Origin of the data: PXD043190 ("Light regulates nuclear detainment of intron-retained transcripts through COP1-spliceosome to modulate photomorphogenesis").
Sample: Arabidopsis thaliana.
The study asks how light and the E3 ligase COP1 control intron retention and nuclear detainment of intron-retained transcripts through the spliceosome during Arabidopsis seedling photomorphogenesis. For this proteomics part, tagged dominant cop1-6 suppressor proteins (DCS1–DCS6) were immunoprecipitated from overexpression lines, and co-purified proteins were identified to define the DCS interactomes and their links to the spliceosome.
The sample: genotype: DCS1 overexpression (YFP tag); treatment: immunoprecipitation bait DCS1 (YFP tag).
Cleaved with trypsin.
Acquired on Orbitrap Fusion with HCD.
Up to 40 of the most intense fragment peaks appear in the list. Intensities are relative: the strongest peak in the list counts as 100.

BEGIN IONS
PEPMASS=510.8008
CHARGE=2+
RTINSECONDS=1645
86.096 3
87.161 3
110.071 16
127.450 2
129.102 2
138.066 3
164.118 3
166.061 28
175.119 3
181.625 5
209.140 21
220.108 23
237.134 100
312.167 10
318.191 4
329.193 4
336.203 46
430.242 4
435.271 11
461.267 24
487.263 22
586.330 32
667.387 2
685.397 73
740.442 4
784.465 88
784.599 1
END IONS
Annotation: y1 at 175.12, y3 at 329.19, y4 at 430.24, y5 at 487.26, y6 at 586.33, y7 at 685.40, y8 at 784.47, y9 2+ at 461.27, b2 at 237.13, b3 at 336.20, b4 at 435.27, y3-NH3 at 312.17, y7-H2O at 667.39, b3-H2O at 318.19, a2 at 209.14, imm. H at 110.07
Assignment: VHVVVGTPGR [99%]
Modified residues: none; Share of listed intensity explained: 85%; Backbone bonds with an ion: 8 of 9; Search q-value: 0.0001